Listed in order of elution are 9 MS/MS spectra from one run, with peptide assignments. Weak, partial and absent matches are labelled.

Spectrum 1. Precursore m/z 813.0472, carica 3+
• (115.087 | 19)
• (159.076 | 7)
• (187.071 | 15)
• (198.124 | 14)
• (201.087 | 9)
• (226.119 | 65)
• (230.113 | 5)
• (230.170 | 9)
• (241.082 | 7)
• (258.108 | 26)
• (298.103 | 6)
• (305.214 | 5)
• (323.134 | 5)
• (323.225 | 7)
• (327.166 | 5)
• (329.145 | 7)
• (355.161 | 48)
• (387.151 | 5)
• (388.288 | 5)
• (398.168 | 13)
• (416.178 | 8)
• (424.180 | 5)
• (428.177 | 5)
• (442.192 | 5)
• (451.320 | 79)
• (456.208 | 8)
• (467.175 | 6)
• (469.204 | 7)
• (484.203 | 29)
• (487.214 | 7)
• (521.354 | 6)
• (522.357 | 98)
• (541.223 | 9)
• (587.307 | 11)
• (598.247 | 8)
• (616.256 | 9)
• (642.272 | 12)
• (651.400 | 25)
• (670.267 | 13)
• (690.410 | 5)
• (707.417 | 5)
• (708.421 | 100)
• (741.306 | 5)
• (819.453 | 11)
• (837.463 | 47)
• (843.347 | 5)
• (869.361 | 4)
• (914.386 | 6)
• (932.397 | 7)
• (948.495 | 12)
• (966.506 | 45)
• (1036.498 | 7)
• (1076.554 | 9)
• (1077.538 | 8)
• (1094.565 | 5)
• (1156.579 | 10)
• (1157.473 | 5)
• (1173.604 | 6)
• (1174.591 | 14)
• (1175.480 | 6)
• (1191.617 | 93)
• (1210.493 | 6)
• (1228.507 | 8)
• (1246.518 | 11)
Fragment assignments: {"451.32": "y1 +K(tmtpro)", "522.36": "y2 +A", "651.40": "y3 +E", "708.42": "y4 +G", "837.46": "y5 +E", "966.51": "y6 +E", "1094.57": "y7 +Q", "1191.62": "y8 +P", "258.11": "b3 +AGE", "329.15": "b4 +A", "416.18": "b5 +S", "487.21": "b6 +A", "616.26": "b7 +E", "932.40": "b11", "1175.48": "b14 +ADG", "1246.52": "b15 +A", "690.41": "y4-H2O", "819.45": "y5-H2O", "948.50": "y6-H2O", "1076.55": "y7-H2O", "1077.54": "y7-NH3", "1173.60": "y8-H2O", "1174.59": "y8-NH3", "587.31": "y8-H2O^2+", "398.17": "b5-H2O", "469.20": "b6-H2O", "598.25": "b7-H2O", "843.35": "b10-H2O", "914.39": "b11-H2O", "1157.47": "b14-H2O", "1228.51": "b15-H2O", "230.11": "a3", "159.08": "int. AS", "187.07": "int. GE", "198.12": "int. PQ-CO", "201.09": "int. EA", "226.12": "int. PQ", "355.16": "int. PQE", "387.15": "int. QEE", "484.20": "int. PQEE", "541.22": "int. PQEEG", "670.27": "int. PQEEGE", "305.21": "cleaved tag"}
Peptide matches:
1. AGEASAESTGAADGAPQEEGEAK(tmtpro) - high, 99%
Chemical formula: C92[13C]7H158N26[15N]2O43; Source protein: Brain acid soluble protein 1 (Basp1, Q05175); Neutral mass: 2436.120 Da

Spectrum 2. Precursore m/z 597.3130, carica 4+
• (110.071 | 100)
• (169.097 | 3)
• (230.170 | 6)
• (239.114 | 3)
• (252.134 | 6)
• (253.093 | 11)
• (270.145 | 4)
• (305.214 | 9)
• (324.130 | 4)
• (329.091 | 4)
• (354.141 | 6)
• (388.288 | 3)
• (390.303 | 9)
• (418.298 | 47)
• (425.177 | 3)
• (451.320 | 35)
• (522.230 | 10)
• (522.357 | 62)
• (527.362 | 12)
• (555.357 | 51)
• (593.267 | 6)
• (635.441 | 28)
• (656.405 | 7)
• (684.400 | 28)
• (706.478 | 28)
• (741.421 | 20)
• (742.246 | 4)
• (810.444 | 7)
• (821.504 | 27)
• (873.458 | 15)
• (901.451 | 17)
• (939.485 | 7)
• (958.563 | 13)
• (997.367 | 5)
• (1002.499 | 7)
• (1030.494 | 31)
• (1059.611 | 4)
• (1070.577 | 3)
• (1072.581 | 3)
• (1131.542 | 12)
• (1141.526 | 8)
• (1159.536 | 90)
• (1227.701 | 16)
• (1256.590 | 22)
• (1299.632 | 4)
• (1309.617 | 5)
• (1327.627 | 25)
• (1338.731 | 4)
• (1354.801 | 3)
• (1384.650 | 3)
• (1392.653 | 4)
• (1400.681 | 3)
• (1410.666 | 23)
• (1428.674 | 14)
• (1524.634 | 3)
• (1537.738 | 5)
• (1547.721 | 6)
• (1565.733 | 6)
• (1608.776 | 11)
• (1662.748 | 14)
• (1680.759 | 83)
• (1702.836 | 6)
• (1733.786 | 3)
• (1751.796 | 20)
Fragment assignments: {"451.32": "y1 +K(tmtpro)", "522.36": "y2 +A", "635.44": "y3 +L", "706.48": "y4 +A", "821.50": "y5 +N(deam)", "958.56": "y6 +H", "1059.61": "y7 +T", "1227.70": "y9 +PA", "1702.84": "y13", "418.30": "b1 +(tmtpro)-I", "555.36": "b2 +H", "684.40": "b3 +E", "741.42": "b4 +G", "901.45": "b5 +C(cam)", "1030.49": "b6 +E", "1159.54": "b7 +E", "1256.59": "b8 +P", "1327.63": "b9 +A", "1428.67": "b10 +T", "1565.73": "b11 +H", "1680.76": "b12 +N(deam)", "1751.80": "b13 +A", "1338.73": "y10-H2O", "1141.53": "b7-H2O", "1309.62": "b9-H2O", "1410.67": "b10-H2O", "1547.72": "b11-H2O", "1662.75": "b12-H2O", "1733.79": "b13-H2O", "390.30": "a1", "527.36": "a2", "656.41": "a3", "873.46": "a5", "1002.50": "a6", "1131.54": "a7", "1299.63": "a9", "1400.68": "a10", "1537.74": "a11", "169.10": "int. PA", "239.11": "int. TH", "252.13": "int. PAT-H2O", "253.09": "int. HN(deam)", "270.15": "int. PAT", "324.13": "int. HEG", "354.14": "int. THN(deam)", "425.18": "int. ATHN(deam)", "522.23": "int. PATHN(deam)", "593.27": "int. PATHN(deam)A", "110.07": "H immonium", "305.21": "cleaved tag"}
Peptide matches:
1. (tmtpro)-IHEGC(cam)EEPATHN(deam)ALAK(tmtpro) - high, 99%
Chemical formula: C90[13C]14H166N24[15N]4O33S; Source protein: Clathrin heavy chain 1 (Cltc, P11442); Neutral mass: 2385.223 Da

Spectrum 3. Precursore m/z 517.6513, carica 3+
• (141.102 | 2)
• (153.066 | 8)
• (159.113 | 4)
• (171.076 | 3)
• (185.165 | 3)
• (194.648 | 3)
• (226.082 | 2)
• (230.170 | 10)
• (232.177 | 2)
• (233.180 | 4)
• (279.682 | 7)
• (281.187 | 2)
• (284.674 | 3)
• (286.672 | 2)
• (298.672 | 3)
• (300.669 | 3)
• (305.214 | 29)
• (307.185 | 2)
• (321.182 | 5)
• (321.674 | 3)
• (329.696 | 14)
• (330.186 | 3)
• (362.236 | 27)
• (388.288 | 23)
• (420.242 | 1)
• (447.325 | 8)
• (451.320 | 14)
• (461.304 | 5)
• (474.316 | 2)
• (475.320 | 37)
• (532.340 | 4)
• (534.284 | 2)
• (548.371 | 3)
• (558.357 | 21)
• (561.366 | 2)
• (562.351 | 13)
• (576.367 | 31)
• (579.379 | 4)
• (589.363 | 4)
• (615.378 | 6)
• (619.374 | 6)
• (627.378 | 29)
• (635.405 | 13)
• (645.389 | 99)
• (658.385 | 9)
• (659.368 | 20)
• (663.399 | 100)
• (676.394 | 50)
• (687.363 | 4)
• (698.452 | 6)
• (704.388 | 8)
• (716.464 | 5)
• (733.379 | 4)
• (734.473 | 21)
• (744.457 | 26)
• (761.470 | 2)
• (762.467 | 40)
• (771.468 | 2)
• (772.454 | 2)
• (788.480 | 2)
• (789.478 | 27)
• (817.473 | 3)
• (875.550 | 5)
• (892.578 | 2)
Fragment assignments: {"451.32": "y1 +K(tmtpro)", "579.38": "y2 +Q", "676.39": "y3 +N(-nh3)", "789.48": "y4 +I", "362.24": "b1 +(tmtpro)-G", "475.32": "b2 +L", "576.37": "b3 +T", "663.40": "b4 +S", "762.47": "b5 +V", "875.55": "b6 +I", "561.37": "y2-H2O", "562.35": "y2-NH3", "658.39": "y3-H2O", "659.37": "y3-NH3", "330.19": "y3-NH3^2+", "771.47": "y4-H2O", "772.45": "y4-NH3", "558.36": "b3-H2O", "645.39": "b4-H2O", "744.46": "b5-H2O", "447.33": "a2", "548.37": "a3", "635.41": "a4", "734.47": "a5", "226.08": "int. N(-nh3)Q", "305.21": "cleaved tag"}
Peptide matches:
1. (tmtpro)-GLTSVIN(-nh3)QK(tmtpro) - medium, 75%
2. another sequence or form - very low, 25%
Neutral mass: 1549.932 Da

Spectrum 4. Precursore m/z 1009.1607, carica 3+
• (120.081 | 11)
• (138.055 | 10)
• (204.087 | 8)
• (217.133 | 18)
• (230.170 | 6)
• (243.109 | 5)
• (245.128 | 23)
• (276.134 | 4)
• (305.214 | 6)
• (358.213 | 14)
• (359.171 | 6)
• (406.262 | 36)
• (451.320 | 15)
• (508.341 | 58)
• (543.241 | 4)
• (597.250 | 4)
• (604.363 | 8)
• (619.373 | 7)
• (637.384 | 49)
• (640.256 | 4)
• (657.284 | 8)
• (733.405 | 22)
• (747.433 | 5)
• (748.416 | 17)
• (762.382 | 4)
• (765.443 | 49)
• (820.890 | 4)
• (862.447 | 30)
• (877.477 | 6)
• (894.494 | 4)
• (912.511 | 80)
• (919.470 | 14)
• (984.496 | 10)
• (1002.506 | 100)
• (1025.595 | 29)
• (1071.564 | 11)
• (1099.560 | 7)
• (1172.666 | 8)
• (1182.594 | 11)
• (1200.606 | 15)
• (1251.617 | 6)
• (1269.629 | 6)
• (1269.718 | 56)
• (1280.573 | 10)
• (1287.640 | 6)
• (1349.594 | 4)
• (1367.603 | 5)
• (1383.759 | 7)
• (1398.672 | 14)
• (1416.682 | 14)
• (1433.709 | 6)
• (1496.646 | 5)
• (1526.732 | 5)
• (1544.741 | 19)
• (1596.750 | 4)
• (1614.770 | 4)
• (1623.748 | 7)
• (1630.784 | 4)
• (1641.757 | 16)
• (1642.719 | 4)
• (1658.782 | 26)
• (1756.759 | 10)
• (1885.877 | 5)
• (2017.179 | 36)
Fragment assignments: {"451.32": "y1 +K(tmtpro)", "508.34": "y2 +G", "637.38": "y3 +E", "765.44": "y4 +Q", "912.51": "y5 +F", "1025.60": "y6 +L", "1172.67": "y7 +F", "1269.72": "y8 +P", "1383.76": "y9 +N", "406.26": "b1 +(tmtpro)-T", "604.36": "b3 +PT", "733.41": "b4 +E", "862.45": "b5 +E", "919.47": "b6 +G", "1642.72": "b12", "1756.76": "b13 +N", "619.37": "y3-H2O", "747.43": "y4-H2O", "748.42": "y4-NH3", "894.49": "y5-H2O", "1002.51": "b7-H3PO4", "1099.56": "b8-H3PO4", "1200.61": "b9-H3PO4", "1280.57": "b9-H2O", "1287.64": "b10-H3PO4", "1367.60": "b10-H2O", "1416.68": "b11-H3PO4", "1496.65": "b11-H2O", "1544.74": "b12-H3PO4", "1658.78": "b13-H3PO4", "217.13": "int. PF-CO", "243.11": "int. QN", "245.13": "int. PF", "276.13": "int. FQ", "358.21": "int. PFL", "359.17": "int. NPF", "543.24": "int. PTSEQ", "657.28": "int. PTSEQN", "762.38": "int. PFLFQE", "120.08": "F immonium", "305.21": "cleaved tag"}
Peptide matches:
1. (tmtpro)-TPTEEGT(ph)PTSEQNPFLFQEGK(tmtpro) - high, 99%
Chemical formula: C118[13C]14H204N27[15N]4O47P; Neutral mass: 3024.460 Da

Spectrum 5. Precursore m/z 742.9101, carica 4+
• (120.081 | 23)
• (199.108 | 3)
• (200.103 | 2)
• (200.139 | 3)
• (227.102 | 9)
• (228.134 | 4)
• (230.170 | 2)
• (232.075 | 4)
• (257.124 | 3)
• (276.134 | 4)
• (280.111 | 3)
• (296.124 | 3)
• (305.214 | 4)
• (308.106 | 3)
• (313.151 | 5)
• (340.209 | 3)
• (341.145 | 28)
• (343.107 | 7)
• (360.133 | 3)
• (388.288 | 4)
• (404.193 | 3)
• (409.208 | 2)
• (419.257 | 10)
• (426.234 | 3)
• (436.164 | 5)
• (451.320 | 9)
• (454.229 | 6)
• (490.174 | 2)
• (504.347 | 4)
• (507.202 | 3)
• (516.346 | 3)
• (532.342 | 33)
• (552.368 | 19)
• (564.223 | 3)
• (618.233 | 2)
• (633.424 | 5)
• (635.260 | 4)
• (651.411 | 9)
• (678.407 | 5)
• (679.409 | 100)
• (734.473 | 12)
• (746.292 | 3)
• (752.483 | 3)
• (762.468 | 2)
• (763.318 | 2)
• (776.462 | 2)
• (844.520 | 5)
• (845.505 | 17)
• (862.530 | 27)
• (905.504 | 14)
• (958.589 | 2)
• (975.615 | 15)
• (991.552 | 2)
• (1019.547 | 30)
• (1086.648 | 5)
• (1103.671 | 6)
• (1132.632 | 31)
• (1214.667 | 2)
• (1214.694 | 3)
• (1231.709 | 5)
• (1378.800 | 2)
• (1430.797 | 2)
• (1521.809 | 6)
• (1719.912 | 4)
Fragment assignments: no assignments
Peptide matches: unassigned
Neutral mass: 2967.611 Da

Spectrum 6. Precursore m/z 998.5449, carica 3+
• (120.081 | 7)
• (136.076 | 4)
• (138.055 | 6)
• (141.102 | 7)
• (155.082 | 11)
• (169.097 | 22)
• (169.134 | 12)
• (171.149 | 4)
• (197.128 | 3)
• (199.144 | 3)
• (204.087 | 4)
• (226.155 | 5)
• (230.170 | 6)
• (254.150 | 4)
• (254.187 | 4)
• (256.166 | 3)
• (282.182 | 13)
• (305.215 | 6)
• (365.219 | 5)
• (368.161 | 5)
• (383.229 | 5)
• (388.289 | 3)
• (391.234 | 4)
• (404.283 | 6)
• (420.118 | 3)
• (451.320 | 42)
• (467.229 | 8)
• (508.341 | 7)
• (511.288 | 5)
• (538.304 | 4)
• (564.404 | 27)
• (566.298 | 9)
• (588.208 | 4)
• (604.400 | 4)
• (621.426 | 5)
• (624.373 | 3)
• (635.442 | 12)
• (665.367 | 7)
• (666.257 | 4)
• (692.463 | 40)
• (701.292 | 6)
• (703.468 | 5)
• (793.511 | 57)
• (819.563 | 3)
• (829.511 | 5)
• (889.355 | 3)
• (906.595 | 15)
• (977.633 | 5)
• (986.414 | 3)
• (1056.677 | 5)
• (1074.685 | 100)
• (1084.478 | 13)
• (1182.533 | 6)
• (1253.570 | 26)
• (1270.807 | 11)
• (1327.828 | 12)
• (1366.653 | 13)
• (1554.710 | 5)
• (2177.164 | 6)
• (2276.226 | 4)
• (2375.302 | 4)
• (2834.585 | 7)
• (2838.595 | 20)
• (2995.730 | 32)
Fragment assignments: {"451.32": "y1 +K(tmtpro)", "564.40": "y2 +L", "635.44": "y3 +A", "692.46": "y4 +G", "793.51": "y5 +T", "906.60": "y6 +I", "977.63": "y7 +A", "1074.69": "y8 +P", "1270.81": "y10 +PV", "1327.83": "y11 +G", "199.14": "b2 +VV", "256.17": "b3 +G", "566.30": "b5 +YF", "665.37": "b6 +V", "1084.48": "b10", "1056.68": "y8-H2O", "171.15": "a2", "538.30": "a5", "141.10": "int. PA-CO", "155.08": "int. GP", "169.10": "int. PA", "169.13": "int. PV-CO", "197.13": "int. PV", "254.15": "int. GPV", "282.18": "int. PAI", "365.22": "int. PVPA", "368.16": "int. GYF", "383.23": "int. PAIT", "420.12": "int. SGC(cam)D", "467.23": "int. VGYF", "511.29": "int. PAITGA", "120.08": "F immonium", "136.08": "Y immonium", "305.22": "cleaved tag"}
Peptide matches:
1. VVGYFVSGC(cam)DPAIMGIGPVPAITGALK(tmtpro) - high, 99%
Chemical formula: C131[13C]7H222N30[15N]2O37S2; Source protein: 3-ketoacyl-CoA thiolase, mitochondrial (Acaa2, P13437); Neutral mass: 2992.613 Da

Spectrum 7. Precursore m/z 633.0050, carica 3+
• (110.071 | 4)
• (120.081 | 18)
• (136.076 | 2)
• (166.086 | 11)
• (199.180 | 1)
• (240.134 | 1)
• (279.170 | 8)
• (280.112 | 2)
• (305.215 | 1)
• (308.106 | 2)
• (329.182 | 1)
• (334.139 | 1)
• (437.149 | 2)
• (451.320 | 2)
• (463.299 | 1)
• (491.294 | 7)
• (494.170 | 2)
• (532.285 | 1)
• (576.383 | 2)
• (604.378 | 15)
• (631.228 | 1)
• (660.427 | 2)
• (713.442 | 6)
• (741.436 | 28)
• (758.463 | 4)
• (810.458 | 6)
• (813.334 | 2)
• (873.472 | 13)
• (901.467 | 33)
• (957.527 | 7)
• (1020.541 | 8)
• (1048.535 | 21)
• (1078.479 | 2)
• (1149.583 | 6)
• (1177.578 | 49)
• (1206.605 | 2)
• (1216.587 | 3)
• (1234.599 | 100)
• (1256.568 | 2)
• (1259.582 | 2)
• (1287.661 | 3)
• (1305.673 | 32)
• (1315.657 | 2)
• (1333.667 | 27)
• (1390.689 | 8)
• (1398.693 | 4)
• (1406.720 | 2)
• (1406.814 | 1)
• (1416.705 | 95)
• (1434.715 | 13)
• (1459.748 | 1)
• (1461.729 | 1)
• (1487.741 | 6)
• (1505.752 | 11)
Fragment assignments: {"166.09": "y1 +F", "279.17": "y2 +I", "1406.72": "y12", "491.29": "b1 +(tmtpro)-W", "604.38": "b2 +I", "741.44": "b3 +H", "901.47": "b4 +C(cam)", "1048.54": "b5 +F", "1177.58": "b6 +E", "1234.60": "b7 +G", "1333.67": "b8 +V", "1434.72": "b9 +T", "1505.75": "b10 +A", "1216.59": "b7-H2O", "1315.66": "b8-H2O", "1416.71": "b9-H2O", "1487.74": "b10-H2O", "576.38": "a2", "713.44": "a3", "873.47": "a4", "1020.54": "a5", "1149.58": "a6", "1206.61": "a7", "1305.67": "a8", "280.11": "int. C(cam)F-CO", "308.11": "int. C(cam)F", "329.18": "int. GVTA", "334.14": "int. FEG", "437.15": "int. C(cam)FE", "494.17": "int. C(cam)FEG", "110.07": "H immonium", "120.08": "F immonium", "305.22": "cleaved tag"}
Peptide matches:
1. (tmtpro)-WIHC(cam)FEGVTAIIF - high, 99%
Chemical formula: C85[13C]7H134N18[15N]2O21S; Neutral mass: 1895.993 Da

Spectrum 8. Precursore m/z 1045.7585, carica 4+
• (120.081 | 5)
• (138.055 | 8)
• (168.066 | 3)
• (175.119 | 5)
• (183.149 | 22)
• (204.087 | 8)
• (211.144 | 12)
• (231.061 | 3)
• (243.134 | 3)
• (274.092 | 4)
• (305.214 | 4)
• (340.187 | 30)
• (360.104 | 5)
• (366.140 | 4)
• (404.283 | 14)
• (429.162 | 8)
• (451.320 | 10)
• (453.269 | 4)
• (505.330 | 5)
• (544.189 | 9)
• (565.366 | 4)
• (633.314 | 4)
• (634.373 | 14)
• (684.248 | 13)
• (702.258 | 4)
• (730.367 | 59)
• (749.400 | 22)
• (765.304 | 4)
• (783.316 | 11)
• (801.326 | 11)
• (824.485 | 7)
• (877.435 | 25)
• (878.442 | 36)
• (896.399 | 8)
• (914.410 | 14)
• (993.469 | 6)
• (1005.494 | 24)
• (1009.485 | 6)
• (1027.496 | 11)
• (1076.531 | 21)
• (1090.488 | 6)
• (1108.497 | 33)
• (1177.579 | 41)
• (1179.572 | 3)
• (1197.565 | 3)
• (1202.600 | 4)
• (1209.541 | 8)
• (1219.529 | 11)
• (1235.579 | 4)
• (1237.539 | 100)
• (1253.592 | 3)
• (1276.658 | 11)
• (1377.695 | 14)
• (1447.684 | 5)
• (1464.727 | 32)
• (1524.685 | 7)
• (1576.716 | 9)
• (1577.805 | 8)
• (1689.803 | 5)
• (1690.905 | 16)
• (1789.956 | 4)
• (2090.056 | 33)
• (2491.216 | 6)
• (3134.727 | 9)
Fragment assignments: {"175.12": "y1 +R", "633.31": "y6", "730.37": "y7 +P", "877.44": "y8 +F", "1005.49": "y9 +Q", "1076.53": "y10 +A", "1177.58": "y11 +T", "1276.66": "y12 +V", "1377.70": "y13 +T", "1464.73": "y14 +S", "1577.81": "y15 +L", "1690.91": "y16 +L", "1789.96": "y17 +V", "2491.22": "y24", "404.28": "b1 +(tmtpro)-V", "505.33": "b2 +T", "634.37": "b3 +E", "749.40": "b4 +D", "878.44": "b5 +E", "993.47": "b6 +N(deam)", "1108.50": "b7 +D", "1237.54": "b8 +E", "1447.68": "b10 +PI", "1576.72": "b11 +E", "1689.80": "b12 +I", "1090.49": "b7-H2O", "1219.53": "b8-H2O", "1209.54": "a8", "183.15": "int. PI-CO", "211.14": "int. PI", "231.06": "int. N(deam)D", "243.13": "int. IE", "340.19": "int. EPI", "360.10": "int. DEN(deam)", "429.16": "int. PSED", "453.27": "int. PIEI", "544.19": "int. PSEDD", "120.08": "F immonium", "305.21": "cleaved tag"}
Peptide matches:
1. (tmtpro)-VTEDEN(deam)DEPIEIPSEDDGTVLLSTVTAQFPGAC(cam)GLR - high, 99%
Chemical formula: C172[13C]7H284N42[15N]2O68S; Source protein: TAR DNA-binding protein 43 (Tardbp, A0A8I6GLU8); Neutral mass: 4179.005 Da

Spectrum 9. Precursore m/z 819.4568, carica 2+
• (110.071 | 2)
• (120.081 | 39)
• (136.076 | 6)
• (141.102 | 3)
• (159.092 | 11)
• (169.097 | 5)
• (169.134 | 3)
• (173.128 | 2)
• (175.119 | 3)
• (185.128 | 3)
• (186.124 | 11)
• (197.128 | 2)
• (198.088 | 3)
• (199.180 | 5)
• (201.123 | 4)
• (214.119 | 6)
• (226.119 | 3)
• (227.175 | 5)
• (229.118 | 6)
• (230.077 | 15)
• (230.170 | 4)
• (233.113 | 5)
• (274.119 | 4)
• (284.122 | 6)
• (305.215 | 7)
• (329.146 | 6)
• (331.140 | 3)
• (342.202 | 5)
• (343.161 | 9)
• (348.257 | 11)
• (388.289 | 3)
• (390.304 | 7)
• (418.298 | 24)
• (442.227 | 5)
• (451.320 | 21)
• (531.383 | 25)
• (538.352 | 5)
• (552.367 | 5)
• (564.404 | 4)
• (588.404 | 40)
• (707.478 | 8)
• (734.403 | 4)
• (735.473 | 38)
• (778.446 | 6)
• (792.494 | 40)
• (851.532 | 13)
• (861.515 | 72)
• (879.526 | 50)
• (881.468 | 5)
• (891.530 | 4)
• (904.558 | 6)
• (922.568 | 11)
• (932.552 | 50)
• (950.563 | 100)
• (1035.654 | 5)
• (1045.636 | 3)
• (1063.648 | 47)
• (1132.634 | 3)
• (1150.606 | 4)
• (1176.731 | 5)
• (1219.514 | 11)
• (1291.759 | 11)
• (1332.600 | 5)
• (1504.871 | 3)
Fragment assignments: {"233.11": "y2 +VD", "418.30": "b1 +(tmtpro)-L", "531.38": "b2 +L", "588.40": "b3 +G", "735.47": "b4 +F", "792.49": "b5 +G", "879.53": "b6 +S", "950.56": "b7 +A", "1063.65": "b8 +L", "1176.73": "b9 +L", "1291.76": "b10 +D", "1504.87": "b12 +NV", "329.15": "y3-H2O", "861.52": "b6-H2O", "932.55": "b7-H2O", "1045.64": "b8-H2O", "390.30": "a1", "707.48": "a4", "851.53": "a6", "922.57": "a7", "1035.65": "a8", "185.13": "int. AL", "186.12": "int. NV-CO", "199.18": "int. LL-CO", "201.12": "int. LD-CO", "214.12": "int. NV", "227.18": "int. LL", "229.12": "int. LD", "230.08": "int. DN", "342.20": "int. LLD", "343.16": "int. LDN", "442.23": "int. LDNV", "120.08": "F immonium", "305.22": "cleaved tag"}
Peptide matches:
1. (tmtpro)-LLGFGSALLDNVD - high, 99%
Chemical formula: C68[13C]7H121N15[15N]2O23; Source protein: AP-2 complex subunit alpha (Ap2a1, A0A8I6A4J2); Neutral mass: 1636.899 Da

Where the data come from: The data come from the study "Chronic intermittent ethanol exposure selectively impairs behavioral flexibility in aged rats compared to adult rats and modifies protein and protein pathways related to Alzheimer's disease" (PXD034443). Sample: Rattus norvegicus. Young adult (8 weeks) and aged (70 weeks) rats received ethanol or water by gavage every other day ten times, then were tested for spatial memory and behavioral flexibility. Hippocampal proteomes and phosphoproteomes were compared between ethanol- and water-treated rats within each age group using TMTpro multiplexing, with one plex per age group fractionated into many runs. Sample conditions: material: hippocampus; time: young adult (8 weeks old at start); tmt mix: ethanol gavage and water gavage rats; fraction: 15. Proteolysis: trypsin. The peptides were measured on Q Exactive HF.